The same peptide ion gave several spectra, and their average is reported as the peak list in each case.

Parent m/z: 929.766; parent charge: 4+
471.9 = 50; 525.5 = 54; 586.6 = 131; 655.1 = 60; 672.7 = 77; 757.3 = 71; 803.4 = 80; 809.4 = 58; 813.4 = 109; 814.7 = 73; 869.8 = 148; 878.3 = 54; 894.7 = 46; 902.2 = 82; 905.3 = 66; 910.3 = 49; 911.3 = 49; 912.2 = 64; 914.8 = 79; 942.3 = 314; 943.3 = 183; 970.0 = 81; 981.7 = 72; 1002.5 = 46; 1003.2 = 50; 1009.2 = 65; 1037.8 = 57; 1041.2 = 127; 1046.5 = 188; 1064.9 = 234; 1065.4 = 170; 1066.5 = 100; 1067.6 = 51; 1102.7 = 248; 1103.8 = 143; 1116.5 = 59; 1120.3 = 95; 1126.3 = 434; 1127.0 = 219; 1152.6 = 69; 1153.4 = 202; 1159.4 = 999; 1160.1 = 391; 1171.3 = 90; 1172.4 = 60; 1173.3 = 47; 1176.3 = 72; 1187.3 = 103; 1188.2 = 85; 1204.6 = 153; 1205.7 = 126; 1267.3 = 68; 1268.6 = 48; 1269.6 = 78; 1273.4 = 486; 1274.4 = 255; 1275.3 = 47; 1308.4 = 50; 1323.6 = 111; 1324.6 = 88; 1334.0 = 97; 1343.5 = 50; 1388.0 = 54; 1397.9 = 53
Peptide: LKVAIANVLKEEGFIEDFKVEGDTKPELELTLK (very high, 99%)
PTMs: none | Formula: C170H279N39O53 | Share of listed intensity explained: 55% | From protein: Small ribosomal subunit protein uS8 (rpsH, P0A7W7) | Protein positions: 32-64 | Organism: Escherichia coli | Order not shown by the fragments: L1-K2, A4-I5, N7-V8, D17-F18, K19-E21, G22-D23, P26-K33
Fragment annotation: y8 (942.3); y8^2+ (471.9); y10^2+ (586.6); y17^2+ (981.7); y18^2+ (1046.5); y19^2+ (1102.7); y20^2+ (1176.3); y21^2+ (1204.6); y23^2+ (1334.0); y24^2+ (1397.9); y25^3+ (970.0); y27^3+ (1041.2); y30^3+ (1126.3); y31^3+ (1159.4); b5 (525.5); b8 (809.4); b15^2+ (813.4); b16^2+ (878.3); b18^2+ (1009.2); b21^2+ (1187.3); b23^2+ (1273.4); b24^2+ (1323.6); b25^2+ (1388.0); y28^3+ or b19-17^2+ (1064.9); y8 13C (943.3)

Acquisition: Sample source (organism): Escherichia coli. MS/MS fragmentation: CID. Low-resolution MS/MS; allow 0.5 m/z on fragment masses.